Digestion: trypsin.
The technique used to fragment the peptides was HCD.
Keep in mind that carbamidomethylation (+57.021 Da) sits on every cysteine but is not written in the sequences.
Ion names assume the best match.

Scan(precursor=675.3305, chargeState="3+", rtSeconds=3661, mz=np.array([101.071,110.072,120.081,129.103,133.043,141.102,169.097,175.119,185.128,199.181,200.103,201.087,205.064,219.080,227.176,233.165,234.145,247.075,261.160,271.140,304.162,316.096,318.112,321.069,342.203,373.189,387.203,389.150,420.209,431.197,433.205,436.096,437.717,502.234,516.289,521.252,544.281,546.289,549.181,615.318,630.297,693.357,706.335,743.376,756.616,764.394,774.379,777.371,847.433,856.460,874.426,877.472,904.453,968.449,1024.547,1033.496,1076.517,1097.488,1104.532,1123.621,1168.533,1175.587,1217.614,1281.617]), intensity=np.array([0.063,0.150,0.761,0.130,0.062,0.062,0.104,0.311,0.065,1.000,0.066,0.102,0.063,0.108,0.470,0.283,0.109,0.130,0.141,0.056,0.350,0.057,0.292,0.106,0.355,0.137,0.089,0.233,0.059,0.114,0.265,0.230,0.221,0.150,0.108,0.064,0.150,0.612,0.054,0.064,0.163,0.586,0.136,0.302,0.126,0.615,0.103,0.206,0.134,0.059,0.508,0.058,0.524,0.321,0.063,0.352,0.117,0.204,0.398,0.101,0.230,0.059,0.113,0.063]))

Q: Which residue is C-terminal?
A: Arginine (R).

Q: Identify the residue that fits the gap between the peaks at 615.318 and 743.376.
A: Gap: 128.058 | Match: glutamine (Q) | Residue mass: 128.059

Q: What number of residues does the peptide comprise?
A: 18 residues in total.

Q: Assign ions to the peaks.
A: 175.119 (y1), 304.162 (y2), 433.205 (y3), 546.289 (y4), 693.357 (y5), 764.394 (y6), 968.449 (y8), 1097.488 (y9), 1168.533 (y10), 1281.617 (y11), 227.176 (b2), 342.203 (b3), 544.281 (b5), 615.318 (b6), 743.376 (b7), 856.460 (b8), 847.433 (y7-CH4SO), 904.453 (y8-CH4SO), 1033.496 (y9-CH4SO), 1104.532 (y10-CH4SO), 1217.614 (y11-CH4SO), 199.181 (a2), 516.289 (a5), 185.128 (internal IA), 200.103 (internal AQ), 201.087 (internal AE), 205.064 (internal GM[+15.9949]), 219.080 (internal M[+15.9949]A), 233.165 (internal FI-CO), 247.075 (internal DM), 261.160 (internal FI), 271.140 (internal AAQ), 318.112 (internal DMA), 389.150 (internal DMAA), 431.197 (internal LDMA), 101.071 (imm Q), 120.081 (imm F)

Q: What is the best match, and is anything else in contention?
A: {"LLDMAAQIAEGM[+15.9949]AFIEER": "firm, 99%"}
Another precursor seems to contribute: LICCDILDVLDKHLIPAANTGESK/4 at m/z 674.60, with 234.145 (y2), 420.209 (y4), 706.335 (y7), 777.371 (y8), 874.426 (y9)